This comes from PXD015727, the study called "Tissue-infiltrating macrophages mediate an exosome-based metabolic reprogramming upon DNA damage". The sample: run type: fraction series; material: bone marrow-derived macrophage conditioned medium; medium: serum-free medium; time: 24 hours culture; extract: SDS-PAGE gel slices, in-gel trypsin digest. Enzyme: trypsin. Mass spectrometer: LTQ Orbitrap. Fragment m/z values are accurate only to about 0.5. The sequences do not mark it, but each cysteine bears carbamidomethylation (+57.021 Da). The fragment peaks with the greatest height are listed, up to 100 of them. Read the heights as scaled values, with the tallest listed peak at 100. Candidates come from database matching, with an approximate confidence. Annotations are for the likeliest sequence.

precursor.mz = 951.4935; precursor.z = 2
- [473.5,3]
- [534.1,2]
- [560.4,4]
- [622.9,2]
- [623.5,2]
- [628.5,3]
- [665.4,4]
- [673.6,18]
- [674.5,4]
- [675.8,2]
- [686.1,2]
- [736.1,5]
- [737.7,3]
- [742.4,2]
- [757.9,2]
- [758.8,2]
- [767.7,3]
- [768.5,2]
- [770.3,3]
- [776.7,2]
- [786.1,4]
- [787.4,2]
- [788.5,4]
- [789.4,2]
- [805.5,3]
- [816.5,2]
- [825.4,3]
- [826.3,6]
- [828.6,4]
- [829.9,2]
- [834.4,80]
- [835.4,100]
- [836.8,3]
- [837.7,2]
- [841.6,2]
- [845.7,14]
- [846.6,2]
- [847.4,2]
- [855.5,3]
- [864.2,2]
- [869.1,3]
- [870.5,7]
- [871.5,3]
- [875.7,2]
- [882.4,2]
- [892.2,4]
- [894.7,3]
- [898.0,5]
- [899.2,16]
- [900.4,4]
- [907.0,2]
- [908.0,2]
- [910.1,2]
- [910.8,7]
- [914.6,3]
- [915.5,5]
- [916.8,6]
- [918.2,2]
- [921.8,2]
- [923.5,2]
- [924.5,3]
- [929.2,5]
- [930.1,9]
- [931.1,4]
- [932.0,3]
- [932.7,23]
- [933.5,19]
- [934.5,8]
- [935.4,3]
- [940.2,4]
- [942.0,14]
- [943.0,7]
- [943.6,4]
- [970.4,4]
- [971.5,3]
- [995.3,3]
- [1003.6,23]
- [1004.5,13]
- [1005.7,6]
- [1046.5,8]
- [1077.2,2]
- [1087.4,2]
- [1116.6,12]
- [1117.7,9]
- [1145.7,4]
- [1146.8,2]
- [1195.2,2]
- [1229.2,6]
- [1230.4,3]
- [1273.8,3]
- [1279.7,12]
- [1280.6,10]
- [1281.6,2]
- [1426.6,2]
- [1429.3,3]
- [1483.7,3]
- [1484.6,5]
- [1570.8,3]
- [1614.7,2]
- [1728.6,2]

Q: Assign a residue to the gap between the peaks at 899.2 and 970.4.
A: Difference 71.2, in line with alanine (A) (residue mass 71.0).

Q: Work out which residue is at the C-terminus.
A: That is arginine (R).

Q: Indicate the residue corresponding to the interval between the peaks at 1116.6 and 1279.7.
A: Delta = 163.1; match: tyrosine (Y) (residue mass 163.1).

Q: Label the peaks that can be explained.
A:
473.5  y4+
560.4  y5+
673.6  y6+
788.5  y7+
845.7  y8+
932.7  y9+
1003.6  y10+
1116.6  y11+
1279.7  y12+
1483.7  y14+
1570.8  y15+
834.4  y16++
623.5  b6+
899.2  b8+
970.4  b9+
1614.7  b16+
914.6  y9-H2O+
915.5  y9-NH3+
674.5  y6+ isotope
846.6  y8+ isotope
900.4  b8+ isotope
971.5  b9+ isotope
1004.5  y10+ isotope
1117.7  y11+ isotope
1280.6  y12+ isotope

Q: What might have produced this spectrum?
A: YAPSGFYIASGDISGKLR 0.99

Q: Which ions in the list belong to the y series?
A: y4, y5, y6, y7, y8, y9, y10, y11, y12, y14, y15 and y16.

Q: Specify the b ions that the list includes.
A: b6, b8, b9 and b16.